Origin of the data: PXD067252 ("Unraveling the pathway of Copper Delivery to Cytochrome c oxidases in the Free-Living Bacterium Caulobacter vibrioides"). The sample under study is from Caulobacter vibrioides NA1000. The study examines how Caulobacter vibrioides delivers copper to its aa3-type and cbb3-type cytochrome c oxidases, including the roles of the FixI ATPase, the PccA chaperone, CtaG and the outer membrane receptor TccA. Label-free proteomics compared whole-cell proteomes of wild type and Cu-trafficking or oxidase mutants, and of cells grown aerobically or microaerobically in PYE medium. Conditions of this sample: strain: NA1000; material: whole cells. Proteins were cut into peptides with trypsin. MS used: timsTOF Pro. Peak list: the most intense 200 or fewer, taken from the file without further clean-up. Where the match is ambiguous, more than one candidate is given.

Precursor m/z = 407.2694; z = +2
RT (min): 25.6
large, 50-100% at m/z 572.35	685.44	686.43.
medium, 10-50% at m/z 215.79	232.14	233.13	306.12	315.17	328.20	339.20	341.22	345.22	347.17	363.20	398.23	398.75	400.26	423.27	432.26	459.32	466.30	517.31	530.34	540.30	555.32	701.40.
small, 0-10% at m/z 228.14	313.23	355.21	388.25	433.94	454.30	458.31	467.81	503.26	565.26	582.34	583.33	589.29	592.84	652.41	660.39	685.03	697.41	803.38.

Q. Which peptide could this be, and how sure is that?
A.
* KINLLGR 99%

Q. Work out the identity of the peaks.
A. 572.35 y(5), 685.44 y(6), 398.75 p-NH3^2, 232.14 y(2), 341.22 int INL, 345.22 y(3), 555.32 y(5)-NH3, 328.20 y(3)-NH3, 339.20 b(3)-NH3, 458.31 y(4), 454.30 int INLL

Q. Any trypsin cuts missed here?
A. 1 missed: after K1.

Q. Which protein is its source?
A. TonB-dependent receptor (CCNA_01203, A0A0H3C6R8), residues 208 to 214.